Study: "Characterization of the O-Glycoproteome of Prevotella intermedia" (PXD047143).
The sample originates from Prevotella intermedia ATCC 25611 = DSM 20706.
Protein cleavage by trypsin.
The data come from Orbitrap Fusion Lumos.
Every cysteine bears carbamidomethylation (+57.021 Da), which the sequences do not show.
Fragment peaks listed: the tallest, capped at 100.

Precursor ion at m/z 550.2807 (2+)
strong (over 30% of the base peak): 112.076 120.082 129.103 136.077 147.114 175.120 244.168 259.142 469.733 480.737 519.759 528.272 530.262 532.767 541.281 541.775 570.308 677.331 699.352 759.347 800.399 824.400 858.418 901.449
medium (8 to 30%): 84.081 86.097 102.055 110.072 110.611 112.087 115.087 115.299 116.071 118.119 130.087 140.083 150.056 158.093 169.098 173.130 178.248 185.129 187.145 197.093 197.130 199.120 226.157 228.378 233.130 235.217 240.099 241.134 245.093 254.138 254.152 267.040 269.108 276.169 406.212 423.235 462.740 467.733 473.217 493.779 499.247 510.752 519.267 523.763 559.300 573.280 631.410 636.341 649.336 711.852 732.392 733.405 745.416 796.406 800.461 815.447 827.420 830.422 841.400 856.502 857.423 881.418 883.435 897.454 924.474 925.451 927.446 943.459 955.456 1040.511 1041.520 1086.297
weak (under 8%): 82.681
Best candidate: (ac)-RTTEFFTR [strong, 90%]
Monoisotopic mass: 1098.5458 Da
Precursor error: +0.9 ppm
Matched intensity: 40%
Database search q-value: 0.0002
Measured neutral mass: 1098.547 Da
Stretches of unproven order: none
Annotated peaks: 102.06 [imm. E] | 112.09 [imm. R-NH3] | 120.08 [imm. F] | 158.09 [y1-NH3] | 175.12 [y1] | 199.12 [b1] | 259.14 [y2-NH3] | 276.17 [y2] | 406.21 [y3-NH3] | 423.24 [y3] | 530.26 [b4] | 541.28 [precursor-H2O²⁺] | 541.78 [precursor-NH3²⁺] | 570.31 [y4] | 649.34 [a5] | 677.33 [b5] | 699.35 [y5] | 796.41 [a6] | 800.40 [y6] | 824.40 [b6] | 883.44 [y7-H2O] | 897.45 [a7] | 901.45 [y7] | 925.45 [b7]